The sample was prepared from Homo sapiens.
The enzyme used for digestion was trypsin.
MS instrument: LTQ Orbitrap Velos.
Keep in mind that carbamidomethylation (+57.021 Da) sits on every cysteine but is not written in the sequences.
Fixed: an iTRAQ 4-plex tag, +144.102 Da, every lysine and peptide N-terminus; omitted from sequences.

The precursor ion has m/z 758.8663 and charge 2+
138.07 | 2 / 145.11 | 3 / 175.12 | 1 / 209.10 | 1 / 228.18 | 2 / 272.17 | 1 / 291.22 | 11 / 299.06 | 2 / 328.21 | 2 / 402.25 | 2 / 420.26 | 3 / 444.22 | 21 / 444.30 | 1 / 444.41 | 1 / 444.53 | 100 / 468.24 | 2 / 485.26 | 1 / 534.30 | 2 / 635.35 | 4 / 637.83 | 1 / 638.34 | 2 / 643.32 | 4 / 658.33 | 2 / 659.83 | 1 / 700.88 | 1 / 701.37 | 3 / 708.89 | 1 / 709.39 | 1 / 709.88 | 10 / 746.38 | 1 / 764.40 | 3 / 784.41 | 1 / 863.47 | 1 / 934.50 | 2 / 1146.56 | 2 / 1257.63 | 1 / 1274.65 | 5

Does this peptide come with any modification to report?
Yes. Reportable: phosphorylation on S1.

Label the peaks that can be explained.
- y1, 291.22
- y2, 420.26
- y3, 534.30
- y4, 635.35
- y5, 764.40
- y6, 863.47
- y7, 934.50
- y2-H2O, 402.25
- y5-H2O, 746.38
- b3-H3PO4, 485.26
- b6-H3PO4, 784.41
- prec-H3PO4(2+), 709.88
- cleaved tag, 145.11

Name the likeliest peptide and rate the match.
#1 S[Phospho]RDAVETNEK: 0.99